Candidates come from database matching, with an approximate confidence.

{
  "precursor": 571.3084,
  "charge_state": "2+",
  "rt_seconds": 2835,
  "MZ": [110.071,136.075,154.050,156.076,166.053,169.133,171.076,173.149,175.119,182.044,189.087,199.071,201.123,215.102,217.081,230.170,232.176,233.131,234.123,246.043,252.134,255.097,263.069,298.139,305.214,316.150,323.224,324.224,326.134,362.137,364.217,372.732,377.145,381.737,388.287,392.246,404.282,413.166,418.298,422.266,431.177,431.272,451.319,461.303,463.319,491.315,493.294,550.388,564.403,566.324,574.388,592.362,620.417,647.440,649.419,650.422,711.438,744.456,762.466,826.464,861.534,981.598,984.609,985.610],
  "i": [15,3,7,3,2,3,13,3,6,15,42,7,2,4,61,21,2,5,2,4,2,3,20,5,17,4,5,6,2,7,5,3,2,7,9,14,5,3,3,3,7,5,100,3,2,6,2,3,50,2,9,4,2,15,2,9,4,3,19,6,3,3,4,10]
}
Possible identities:
* SEVDM(ox)LK(tmtpro) 0.99
Elemental formula: C42[13C]7H85N9[15N]2O17S
Mass error: +0.1 ppm
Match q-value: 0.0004
Precursor neutral mass: 1140.602 Da
Residues the ladder does not order: S1-E2
Fragment ions:
- 451.32: y1 +K(tmtpro)
- 564.40: y2 +L
- 711.44: y3 +M(ox)
- 826.46: y4 +D
- 217.08: b2 +SE
- 316.15: b3 +V
- 431.18: b4 +D
- 647.44: y3-CH4SO
- 762.47: y4-CH4SO
- 861.53: y5-CH4SO
- 199.07: b2-H2O
- 298.14: b3-H2O
- 413.17: b4-H2O
- 189.09: a2
- 215.10: int. VD
- 263.07: int. DM(ox)
- 362.14: int. VDM(ox)
- 305.21: tag ion

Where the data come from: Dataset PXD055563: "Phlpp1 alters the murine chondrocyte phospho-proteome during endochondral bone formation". This one is from Mus musculus. The sample: material: chondrocytes; extract: total protein (unenriched); fraction: 10. Proteolysis was carried out with trypsin. What were the spectra measured on? Orbitrap Fusion Lumos.